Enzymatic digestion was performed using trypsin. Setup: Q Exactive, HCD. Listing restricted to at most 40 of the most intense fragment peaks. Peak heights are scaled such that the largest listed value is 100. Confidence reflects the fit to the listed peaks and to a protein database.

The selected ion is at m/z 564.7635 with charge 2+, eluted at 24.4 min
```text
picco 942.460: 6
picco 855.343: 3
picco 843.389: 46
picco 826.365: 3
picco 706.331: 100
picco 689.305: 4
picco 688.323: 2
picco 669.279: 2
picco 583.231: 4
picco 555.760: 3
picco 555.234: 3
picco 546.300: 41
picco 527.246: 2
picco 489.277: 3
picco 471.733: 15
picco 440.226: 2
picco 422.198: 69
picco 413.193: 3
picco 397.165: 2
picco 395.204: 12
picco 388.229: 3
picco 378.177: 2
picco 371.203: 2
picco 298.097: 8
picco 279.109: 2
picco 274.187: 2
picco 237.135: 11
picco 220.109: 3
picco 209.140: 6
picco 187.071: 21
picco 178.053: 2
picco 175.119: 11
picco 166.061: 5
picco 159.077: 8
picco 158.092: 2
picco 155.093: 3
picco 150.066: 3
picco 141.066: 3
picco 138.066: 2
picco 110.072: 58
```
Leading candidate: GEVHC[+57.0215]GTNVR
Conf.: 99%
PTMs: carbamidomethylation on C5
Precursor error: -1.5 ppm
Matched intensity: 91%
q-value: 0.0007
Neutral mass: 1127.512 Da
Residues the ladder does not order: G1-E2
Explained peaks: imm(H) at 110.072, y1-NH3 at 158.092, a2 at 159.077, y1 at 175.119, b2 at 187.071, internal VH-CO at 209.140, internal VH at 237.135, y2 at 274.187, internal HC[+57.0215] at 298.097, y3-NH3 at 371.203, y3 at 388.229, internal VHC[+57.0215] at 397.165, y7-H2O(2+) at 413.193, y7(2+) at 422.198, y8(2+) at 471.733, y4 at 489.277, y9-H2O(2+) at 527.246, y5 at 546.300, a5 at 555.234, parent-H2O(2+) at 555.760, b5 at 583.231, y6-H2O at 688.323, y6-NH3 at 689.305, y6 at 706.331, y7-NH3 at 826.365, y7 at 843.389, b8 at 855.343, y8 at 942.460